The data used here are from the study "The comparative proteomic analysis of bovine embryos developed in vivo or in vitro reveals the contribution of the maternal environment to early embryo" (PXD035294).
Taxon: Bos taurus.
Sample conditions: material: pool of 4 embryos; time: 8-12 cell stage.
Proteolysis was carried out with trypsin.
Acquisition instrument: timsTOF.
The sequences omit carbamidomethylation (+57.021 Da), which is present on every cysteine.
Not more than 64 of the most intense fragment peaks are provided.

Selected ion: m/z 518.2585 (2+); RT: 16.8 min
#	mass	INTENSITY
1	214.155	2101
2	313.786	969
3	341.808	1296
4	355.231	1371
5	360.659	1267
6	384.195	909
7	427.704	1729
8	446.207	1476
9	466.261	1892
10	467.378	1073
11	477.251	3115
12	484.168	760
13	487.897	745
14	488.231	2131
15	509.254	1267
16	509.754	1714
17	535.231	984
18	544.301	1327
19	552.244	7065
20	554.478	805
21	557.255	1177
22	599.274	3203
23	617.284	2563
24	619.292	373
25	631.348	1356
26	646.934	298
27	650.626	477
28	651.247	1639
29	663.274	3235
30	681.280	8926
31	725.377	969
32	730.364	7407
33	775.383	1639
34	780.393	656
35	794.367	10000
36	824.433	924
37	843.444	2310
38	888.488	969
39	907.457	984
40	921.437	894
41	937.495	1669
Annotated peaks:
794.367 → y(6)
681.280 → y(5)
552.244 → y(4)
663.274 → y(5)-18
617.284 → y(5)-64
214.155 → a(2)
466.261 → b(4)-18
509.754 → p-17(2+)
355.231 → b(3)
509.254 → p-18(2+)
907.457 → y(7)
Proposed peptide: QLLETM[Oxidation]ER (99%)
Share of listed intensity explained: 48% | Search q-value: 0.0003 | Taxon: Bos taurus | Observed mass: 1034.502 Da | Order taken from the database: T5-R8